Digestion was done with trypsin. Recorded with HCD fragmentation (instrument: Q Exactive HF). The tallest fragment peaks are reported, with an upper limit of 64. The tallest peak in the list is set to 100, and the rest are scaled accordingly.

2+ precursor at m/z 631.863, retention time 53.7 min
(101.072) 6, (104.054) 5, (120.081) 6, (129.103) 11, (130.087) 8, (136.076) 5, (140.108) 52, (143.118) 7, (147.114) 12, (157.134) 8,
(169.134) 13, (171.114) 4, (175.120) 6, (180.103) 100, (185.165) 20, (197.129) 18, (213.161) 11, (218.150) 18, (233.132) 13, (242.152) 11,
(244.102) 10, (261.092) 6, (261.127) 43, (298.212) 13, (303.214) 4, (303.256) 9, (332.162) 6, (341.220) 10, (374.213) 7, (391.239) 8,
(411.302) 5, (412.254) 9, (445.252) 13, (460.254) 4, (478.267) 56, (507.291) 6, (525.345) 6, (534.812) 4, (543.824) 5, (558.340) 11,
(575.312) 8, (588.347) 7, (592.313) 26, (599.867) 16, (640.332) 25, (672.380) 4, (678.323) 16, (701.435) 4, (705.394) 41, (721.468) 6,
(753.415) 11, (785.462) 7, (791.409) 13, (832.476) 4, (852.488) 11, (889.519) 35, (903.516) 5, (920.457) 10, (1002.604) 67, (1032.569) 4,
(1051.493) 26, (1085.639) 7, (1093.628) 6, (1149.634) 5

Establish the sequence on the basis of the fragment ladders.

Converting the precursor at m/z 631.863 (2+) to neutral mass gives 1261.711 Da.

The y ions, taken from the C-terminus, build up from water plus a proton (19.018):
y1 147.114: +128.096 = K
y2 218.150: +71.036 = A
y4 478.267: +260.117 = possibly L/I + M(+15.99), or P + Y
y5 592.313: +114.046 = N
y6 705.394: +113.081 = L/I
y(n) 889.519: +184.125 = possibly A + L/I
y(n) 1002.604: +113.085 = L/I
y(n) 1149.634: +147.030 = M(+15.99)
What remains between the final y ion and the whole peptide (MH+)? 113.08 = L/I

b ladder (N-terminus first), start = proton (1.007):
b2 261.127: +260.120 = possibly L/I + M(+15.99), or P + Y
b3 374.213: +113.086 = L/I
b(n) 558.340: +184.127 = possibly A + L/I
b(n) 785.462: +227.122 = possibly A + R, or L/I + N, or Q + V

Together the steps give LM[+15.9949]L(184.127 Da)LN(260.117 Da)AK, with each open stretch written as its mass. I and L are not distinguished.

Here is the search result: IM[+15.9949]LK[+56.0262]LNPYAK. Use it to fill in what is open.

Gap 184.127 -> K[+56.0262] (184.121)
Gap 260.117 -> PY (260.116)
The whole peptide comes to 1261.710 Da, against 1261.711 measured.

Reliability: fairly high
Fragment matches:
  147.11 y1
  218.15 y2
  478.27 y4
  592.31 y5
  705.39 y6
  889.52 y7
  1002.60 y8
  1149.63 y9
  261.13 b2
  374.21 b3
  558.34 b4
  785.46 b6
  129.10 y1-H2O
  130.09 y1-NH3
  460.25 y4-H2O
  1085.64 y9-CH4SO
  197.13 b2-CH4SO
  721.47 b6-CH4SO
  233.13 a2
  599.87 prec-CH4SO++
  332.16 PYA internal
  412.25 K[+56.0262]LN internal
  445.25 M[+15.9949]LK[+56.0262] internal
  525.35 LK[+56.0262]LN internal
  104.05 immonium M
  136.08 immonium Y